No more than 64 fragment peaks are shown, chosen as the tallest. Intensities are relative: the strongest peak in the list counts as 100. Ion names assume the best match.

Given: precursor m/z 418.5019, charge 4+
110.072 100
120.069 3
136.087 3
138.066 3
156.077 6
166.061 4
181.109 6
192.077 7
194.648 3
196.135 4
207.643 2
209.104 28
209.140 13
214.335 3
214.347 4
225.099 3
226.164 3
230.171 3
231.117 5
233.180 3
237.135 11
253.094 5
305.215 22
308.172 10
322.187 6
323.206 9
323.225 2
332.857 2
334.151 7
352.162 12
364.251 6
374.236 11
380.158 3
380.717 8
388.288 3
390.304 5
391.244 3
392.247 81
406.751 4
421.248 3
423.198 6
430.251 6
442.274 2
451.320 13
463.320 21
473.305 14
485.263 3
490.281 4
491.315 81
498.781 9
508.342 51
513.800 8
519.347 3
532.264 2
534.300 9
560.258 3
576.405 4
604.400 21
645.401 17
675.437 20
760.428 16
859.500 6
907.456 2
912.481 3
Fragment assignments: 451.320 y1 +K(tmtpro) | 226.164 y1^2+ | 508.342 y2 +G | 645.401 y3 +H | 323.206 y3^2+ | 760.428 y4 +D | 380.717 y4^2+ | 859.500 y5 +V | 430.251 y5^2+ | 498.781 y6^2+ +H | 332.857 y6^3+ | 534.300 y7^2+ +A | 392.247 b1 +(tmtpro)-S | 491.315 b2 +V | 604.400 b3 +I | 675.437 b4 +A | 406.751 b5^2+ +H | 513.800 b7^2+ +VD | 421.248 y5-18^2+ | 473.305 b2-18 | 364.251 a1 | 463.320 a2 | 576.405 a3 | 181.109 AH-28 internal | 209.104 AH internal | 209.140 HV-28 internal | 225.099 DH-28 internal | 237.135 HV internal | 253.094 DH internal | 308.172 AHV internal | 322.187 IAH internal | 352.162 HVD internal | 423.198 AHVD internal | 110.072 H immonium | 305.215 intact tag
Top hit: (tmtpro)-SVIAHVDHGK(tmtpro) [99%]
Modified residues: a TMTpro tag on the N-terminus and a TMTpro tag on K10; Elemental formula: C62[13C]14H125N17[15N]4O20; Theoretical neutral mass: 1669.9761 Da; Precursor mass error: +1.4 ppm; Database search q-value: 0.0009; Neutral mass: 1669.978 Da; Termini: one end was not made by the enzyme; Stretches of unproven order: none

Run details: The sample analysed here came from Homo sapiens. Protease: trypsin. Instrument used: Q Exactive HF. Fragmentation used: HCD.